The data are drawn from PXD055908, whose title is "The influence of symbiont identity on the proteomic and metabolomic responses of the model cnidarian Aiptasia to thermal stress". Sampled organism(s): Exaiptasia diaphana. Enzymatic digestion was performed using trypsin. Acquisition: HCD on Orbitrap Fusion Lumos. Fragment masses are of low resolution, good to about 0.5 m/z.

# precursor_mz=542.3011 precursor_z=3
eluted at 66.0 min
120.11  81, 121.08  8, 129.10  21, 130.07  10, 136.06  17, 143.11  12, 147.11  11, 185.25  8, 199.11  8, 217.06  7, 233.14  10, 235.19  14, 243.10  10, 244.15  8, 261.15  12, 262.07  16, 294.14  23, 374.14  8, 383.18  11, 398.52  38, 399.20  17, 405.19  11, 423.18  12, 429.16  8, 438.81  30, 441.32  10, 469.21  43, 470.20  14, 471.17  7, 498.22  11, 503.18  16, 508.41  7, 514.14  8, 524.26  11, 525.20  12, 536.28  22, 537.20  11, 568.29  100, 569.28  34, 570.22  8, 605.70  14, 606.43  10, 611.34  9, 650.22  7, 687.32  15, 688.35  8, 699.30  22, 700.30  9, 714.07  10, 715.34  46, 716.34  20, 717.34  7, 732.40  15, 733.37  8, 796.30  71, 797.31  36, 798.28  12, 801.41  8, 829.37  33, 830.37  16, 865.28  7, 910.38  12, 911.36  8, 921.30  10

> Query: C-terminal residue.
K, that is, lysine.

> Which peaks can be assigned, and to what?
{"120.11": "imm(F)", "129.10": "a1 or y1-H2O", "136.06": "imm(Y)", "143.11": "b2^2", "147.11": "y1", "235.19": "b4^2", "294.14": "y2", "398.52": "y6^2", "405.19": "y3-H2O", "423.18": "y3", "469.21": "b4", "470.20": "b4 iso1", "536.28": "y4", "568.29": "b5", "569.28": "b5 iso1", "699.30": "y5", "700.30": "y5 iso1", "715.34": "b6", "716.34": "b6 iso1", "796.30": "y6", "797.31": "y6 iso1", "829.37": "b7", "830.37": "b7 iso1", "910.38": "y7", "911.36": "y7 iso1"}

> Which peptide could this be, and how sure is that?
RQIAVFNPYIEFK
How sure: 99%
Runners-up: none found

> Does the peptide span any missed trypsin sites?
Total missed: 1 (after R1).